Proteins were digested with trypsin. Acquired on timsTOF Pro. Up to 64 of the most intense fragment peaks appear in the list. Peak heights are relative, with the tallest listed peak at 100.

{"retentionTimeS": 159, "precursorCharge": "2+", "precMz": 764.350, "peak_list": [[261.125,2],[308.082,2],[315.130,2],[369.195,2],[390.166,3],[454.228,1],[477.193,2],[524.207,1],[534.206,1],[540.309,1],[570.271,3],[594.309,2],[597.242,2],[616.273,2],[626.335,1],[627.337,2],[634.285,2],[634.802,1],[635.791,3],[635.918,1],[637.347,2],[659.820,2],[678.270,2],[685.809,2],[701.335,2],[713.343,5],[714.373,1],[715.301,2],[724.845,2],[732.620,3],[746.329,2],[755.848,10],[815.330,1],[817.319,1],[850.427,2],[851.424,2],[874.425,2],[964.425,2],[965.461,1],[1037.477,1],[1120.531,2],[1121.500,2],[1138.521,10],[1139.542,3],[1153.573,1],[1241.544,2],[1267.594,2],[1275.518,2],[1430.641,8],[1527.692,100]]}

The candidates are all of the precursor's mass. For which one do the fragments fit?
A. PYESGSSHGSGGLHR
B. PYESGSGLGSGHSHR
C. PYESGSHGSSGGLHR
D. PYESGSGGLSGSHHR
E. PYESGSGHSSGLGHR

E, peptide PYESGSGHSSGLGHR. Totals of matched b and y ions: 9 for A, 10 for B, 10 for C, 10 for D and 13 for E.

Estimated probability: 99%
Peaks accounted for:
261.125 b2
369.195 y3
390.166 b3
454.228 y9(2+)
477.193 b4
626.335 y6
634.285 y13(2+)
678.270 b7
755.848 precursor-17(2+)
815.330 b8
850.427 y8
1120.531 y12-18
1121.500 y12-17
1138.521 y12
1267.594 y13
1430.641 y14
1527.692 precursor